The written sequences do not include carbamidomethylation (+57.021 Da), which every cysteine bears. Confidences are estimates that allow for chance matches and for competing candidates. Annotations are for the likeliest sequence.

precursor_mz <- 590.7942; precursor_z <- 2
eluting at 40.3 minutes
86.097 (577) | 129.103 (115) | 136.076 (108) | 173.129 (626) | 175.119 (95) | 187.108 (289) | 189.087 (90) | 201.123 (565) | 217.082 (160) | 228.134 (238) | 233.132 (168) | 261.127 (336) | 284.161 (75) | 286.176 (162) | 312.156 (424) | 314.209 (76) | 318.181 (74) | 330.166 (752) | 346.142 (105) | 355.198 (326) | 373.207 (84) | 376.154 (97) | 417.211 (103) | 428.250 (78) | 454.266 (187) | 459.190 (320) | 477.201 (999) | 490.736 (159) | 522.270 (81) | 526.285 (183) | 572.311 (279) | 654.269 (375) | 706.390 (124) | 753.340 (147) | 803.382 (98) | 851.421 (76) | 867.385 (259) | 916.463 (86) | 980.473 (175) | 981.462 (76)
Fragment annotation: 175.119 = y1 +R | 654.269 = y5 | 753.340 = y6 +V | 867.385 = y7 +N | 980.473 = y8 +I | 490.736 = y8^2 | 201.123 = b2 +TV | 314.209 = b3 +I | 428.250 = b4 +N | 803.382 = y7-CH4SO | 916.463 = y8-CH4SO | 173.129 = a2 | 86.097 = immonium L/I
Likeliest peptide: TVINVGM(ox)M(ox)QR
Estimated probability: 99%
Molecular formula: C47H85N15O16S2
Theoretical neutral mass: 1179.5740 Da
Cleavages seen: 5 of 9
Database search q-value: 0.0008
From protein: Fatty acid synthase (WBGene00108237, A0A2A6D0Q7)
Position in protein: 825-834
Organism: Pristionchus pacificus
Precursor neutral mass: 1179.574 Da
Order not fixed by the main ion series: T1-V2, G6-Q9

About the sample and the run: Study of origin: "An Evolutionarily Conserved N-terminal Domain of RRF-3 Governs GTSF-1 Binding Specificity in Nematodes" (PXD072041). Species in the dataset: Caenorhabditis briggsae and Pristionchus pacificus. The study tests whether the nematode GTSF-1 binds the RNA-dependent RNA polymerase RRF-3, rather than PIWI, across nematode species, and maps the binding domain. Immunoprecipitation with mass spectrometry of GTSF-1 from gravid adult lysates of C. briggsae and P. pacificus was compared with rabbit IgG control pull-downs or gtsf-1 deletion animals, with 4 biological replicates. Cleavage enzyme: trypsin. Precursors were fragmented using HCD; instrument: Q Exactive Plus.